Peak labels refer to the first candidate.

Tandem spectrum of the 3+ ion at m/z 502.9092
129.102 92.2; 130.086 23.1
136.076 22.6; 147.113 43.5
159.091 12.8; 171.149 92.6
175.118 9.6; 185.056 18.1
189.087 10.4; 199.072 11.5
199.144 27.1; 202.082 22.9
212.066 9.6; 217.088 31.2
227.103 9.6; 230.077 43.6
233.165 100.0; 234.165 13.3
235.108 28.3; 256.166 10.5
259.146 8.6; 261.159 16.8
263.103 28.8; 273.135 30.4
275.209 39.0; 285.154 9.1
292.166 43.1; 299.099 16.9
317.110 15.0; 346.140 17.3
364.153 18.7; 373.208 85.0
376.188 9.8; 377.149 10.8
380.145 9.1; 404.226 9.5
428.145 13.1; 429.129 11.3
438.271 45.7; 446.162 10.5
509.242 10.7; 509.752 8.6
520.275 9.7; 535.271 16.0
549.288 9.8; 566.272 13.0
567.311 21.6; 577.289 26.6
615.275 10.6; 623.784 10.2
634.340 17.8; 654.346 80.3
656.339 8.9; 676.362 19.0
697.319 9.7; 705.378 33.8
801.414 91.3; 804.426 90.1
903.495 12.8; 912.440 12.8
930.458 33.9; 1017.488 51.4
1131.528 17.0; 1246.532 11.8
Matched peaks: [(147.113, "y(1)+"), (275.209, "y(2)+"), (438.271, "y(3)+"), (567.311, "y(4)+"), (654.346, "y(5)+"), (801.414, "y(6)+"), (930.458, "y(7)+"), (1017.488, "y(8)+"), (509.242, "y(8)++"), (1131.528, "y(9)+"), (566.272, "y(9)++"), (623.784, "y(10)++"), (697.319, "y(11)++"), (261.159, "b(2)+"), (376.188, "b(3)+"), (129.102, "y(1)-H2O+"), (130.086, "y(1)-NH3+"), (912.440, "y(7)-H2O+"), (615.275, "y(10)-NH3++"), (233.165, "a(2)+"), (299.099, "internal DNS-H2O"), (317.110, "internal DNS"), (346.140, "internal SEF-H2O"), (364.153, "internal SEF"), (380.145, "internal SEY"), (136.076, "Y immonium")]
Candidate: LFDNSEFSEYKK - 99%
Modified residues: none
Monoisotopic mass: 1505.7038 Da
Precursor error: +1.3 ppm
Share of listed intensity explained: 49%
Bonds covered: 11 of 11
Taxon: Fusobacterium nucleatum
Neutral mass: 1505.706 Da
Residues the ladder does not order: none
Probable second peptide in the scan: VVGAVGFPEK (2+), giving b(2)+ 199.144, b(3)+ 256.166, y(3)+ 373.208, y(4)+ 520.275, y(6)+ 676.362, y(8)+ 804.426, y(9)+ 903.495

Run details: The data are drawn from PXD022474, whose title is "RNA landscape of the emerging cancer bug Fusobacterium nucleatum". The sample under study is from Fusobacterium nucleatum subsp. nucleatum ATCC 23726. Conditions of this sample: strain: ATCC 23726. Digestion of the proteins employed trypsin. Data were collected with HCD fragmentation on Orbitrap Fusion.